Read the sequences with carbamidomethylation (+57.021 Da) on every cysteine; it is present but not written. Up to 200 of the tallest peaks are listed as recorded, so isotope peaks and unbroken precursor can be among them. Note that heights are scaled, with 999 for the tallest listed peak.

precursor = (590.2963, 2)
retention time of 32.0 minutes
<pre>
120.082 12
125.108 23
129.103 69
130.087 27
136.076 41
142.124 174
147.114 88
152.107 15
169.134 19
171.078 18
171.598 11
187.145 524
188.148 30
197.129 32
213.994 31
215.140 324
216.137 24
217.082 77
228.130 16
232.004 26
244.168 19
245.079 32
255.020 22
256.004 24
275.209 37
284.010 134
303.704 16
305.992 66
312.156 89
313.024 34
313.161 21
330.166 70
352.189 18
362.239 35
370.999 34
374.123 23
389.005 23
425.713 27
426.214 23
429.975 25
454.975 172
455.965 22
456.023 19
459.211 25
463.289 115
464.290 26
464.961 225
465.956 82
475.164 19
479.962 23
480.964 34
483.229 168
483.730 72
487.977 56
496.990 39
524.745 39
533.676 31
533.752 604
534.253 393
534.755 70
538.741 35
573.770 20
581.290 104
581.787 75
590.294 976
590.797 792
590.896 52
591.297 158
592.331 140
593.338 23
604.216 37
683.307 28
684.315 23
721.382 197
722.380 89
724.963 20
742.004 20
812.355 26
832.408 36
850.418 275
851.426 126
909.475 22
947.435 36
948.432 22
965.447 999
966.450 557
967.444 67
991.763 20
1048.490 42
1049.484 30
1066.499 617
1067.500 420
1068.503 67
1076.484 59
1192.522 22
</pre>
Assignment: ITDEEETSKK, probability 99%
Mods: none | Calculated monoisotopic mass: 1178.5667 Da | Share of listed intensity explained: 82% | Protein match: DNA polymerase epsilon catalytic subunit A (POLE, Q07864) | Position in protein: 201-210 | Protein's organism: Homo sapiens | Neutral mass: 1178.578 Da | Order not shown by the fragments: none
Explained peaks: 147.11 y1; 275.21 y2; 362.24 y3; 463.29 y4; 592.33 y5; 721.38 y6; 850.42 y7; 425.71 y7++; 965.45 y8; 483.23 y8++; 1066.50 y9; 533.75 y9++; 215.14 b2; 330.17 b3; 459.21 b4; 129.10 y1-H2O; 130.09 y1-NH3; 352.19 y6-H2O++; 832.41 y7-H2O; 947.44 y8-H2O; 1048.49 y9-H2O; 524.75 y9-H2O++; 197.13 b2-H2O; 312.16 b3-H2O; 187.15 a2; 581.29 p-H2O++; 590.29 p++; 216.14 int. SK; 217.08 int. TD; 245.08 int. DE; 374.12 int. DEE; 188.15 a2 isotope; 313.16 b3-H2O isotope; 426.21 y7++ isotope; 464.29 y4 isotope; 483.73 y8++ isotope; 534.25 y9++ isotope; 534.76 y9++ 2nd isotope; 581.79 p-H2O++ isotope; 590.80 p++ isotope; 591.30 p++ 2nd isotope; 593.34 y5 isotope; 722.38 y6 isotope; 851.43 y7 isotope; 948.43 y8-H2O isotope; 966.45 y8 isotope; 1049.48 y9-H2O isotope; 1067.50 y9 isotope; 1068.50 y9 2nd isotope

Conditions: The specimen is from Homo sapiens. The method of fragmentation was HCD.